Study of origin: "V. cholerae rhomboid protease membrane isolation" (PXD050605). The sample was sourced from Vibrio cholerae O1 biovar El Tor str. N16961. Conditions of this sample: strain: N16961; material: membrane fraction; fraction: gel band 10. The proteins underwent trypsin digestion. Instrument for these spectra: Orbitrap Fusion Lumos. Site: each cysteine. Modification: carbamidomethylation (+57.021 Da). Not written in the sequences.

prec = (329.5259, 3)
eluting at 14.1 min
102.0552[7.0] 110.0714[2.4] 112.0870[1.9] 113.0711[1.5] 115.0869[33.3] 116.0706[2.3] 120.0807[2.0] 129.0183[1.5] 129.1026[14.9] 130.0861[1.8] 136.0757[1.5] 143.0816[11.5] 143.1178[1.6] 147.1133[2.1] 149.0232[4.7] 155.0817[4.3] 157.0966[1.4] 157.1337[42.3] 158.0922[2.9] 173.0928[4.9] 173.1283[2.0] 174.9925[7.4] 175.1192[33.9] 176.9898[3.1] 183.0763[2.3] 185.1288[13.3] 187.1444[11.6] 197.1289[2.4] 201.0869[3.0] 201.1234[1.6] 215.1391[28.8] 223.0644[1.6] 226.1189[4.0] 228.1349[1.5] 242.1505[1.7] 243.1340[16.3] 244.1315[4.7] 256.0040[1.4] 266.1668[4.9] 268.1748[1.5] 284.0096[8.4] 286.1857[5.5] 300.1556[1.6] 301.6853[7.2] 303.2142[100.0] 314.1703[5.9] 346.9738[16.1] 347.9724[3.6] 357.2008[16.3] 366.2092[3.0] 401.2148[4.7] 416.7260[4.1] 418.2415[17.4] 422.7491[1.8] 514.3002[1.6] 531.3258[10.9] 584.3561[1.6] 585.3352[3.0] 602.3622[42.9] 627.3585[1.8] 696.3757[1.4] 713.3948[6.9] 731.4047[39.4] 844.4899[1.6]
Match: AALEALDKR
Match probability: 99%
Molecular formula: C42H75N13O14; Intensity explained: 80%; Backbone bonds with an ion: 7 of 8; Measured neutral mass: 985.556 Da
Assigned peaks: 102.0552 immonium E | 112.0870 immonium R-NH3 | 115.0869 a2 | 143.0816 b2 | 157.1337 int. AL-CO | 158.0922 y1-NH3 | 173.0928 int. EA-CO | 175.1192 y1 | 183.0763 int. EA-H2O | 185.1288 int. AL | 201.0869 int. EA | 215.1391 int. LE-CO | 243.1340 int. LE | 244.1315 int. DK | 266.1668 y4(2+) | 286.1857 y2-NH3 | 300.1556 int. ALD | 301.6853 y5(2+) | 303.2142 y2 | 314.1703 int. ALE | 357.2008 y6-H2O(2+) | 366.2092 y6(2+) | 401.2148 y3-NH3 | 418.2415 y3 | 422.7491 y7(2+) | 514.3002 y4-NH3 | 531.3258 y4 | 584.3561 y5-H2O | 585.3352 y5-NH3 | 602.3622 y5 | 713.3948 y6-H2O | 731.4047 y6 | 844.4899 y7